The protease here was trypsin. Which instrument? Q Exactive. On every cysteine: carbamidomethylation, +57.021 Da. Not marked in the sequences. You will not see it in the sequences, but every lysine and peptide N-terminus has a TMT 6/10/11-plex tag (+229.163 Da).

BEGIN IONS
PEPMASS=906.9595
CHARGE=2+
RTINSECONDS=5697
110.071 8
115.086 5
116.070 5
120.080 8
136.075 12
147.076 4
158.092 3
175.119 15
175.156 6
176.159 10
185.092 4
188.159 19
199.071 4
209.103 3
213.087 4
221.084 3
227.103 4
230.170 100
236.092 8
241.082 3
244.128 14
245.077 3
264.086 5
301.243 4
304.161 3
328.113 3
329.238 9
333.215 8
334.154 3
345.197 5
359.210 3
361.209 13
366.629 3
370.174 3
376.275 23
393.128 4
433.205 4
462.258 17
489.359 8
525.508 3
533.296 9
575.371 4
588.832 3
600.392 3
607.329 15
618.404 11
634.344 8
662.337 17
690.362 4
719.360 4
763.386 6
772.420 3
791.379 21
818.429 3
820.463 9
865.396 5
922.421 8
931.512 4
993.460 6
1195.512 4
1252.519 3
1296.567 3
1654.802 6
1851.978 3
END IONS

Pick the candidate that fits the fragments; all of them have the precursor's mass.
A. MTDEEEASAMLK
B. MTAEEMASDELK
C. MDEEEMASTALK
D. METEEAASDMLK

Final answer: B, MTAEEMASDELK.

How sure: 0.99
Interpreted peaks: 230.170 = tag ion | 333.215 = a1 | 361.209 = b1 | 376.275 = y1 | 462.258 = b2 | 489.359 = y2 | 533.296 = b3 | 600.392 = y3-H2O | 618.404 = y3 | 634.344 = a4 | 662.337 = b4 | 763.386 = a5 | 791.379 = b5 | 820.463 = y5 | 922.421 = b6 | 993.460 = b7 | 1195.512 = b9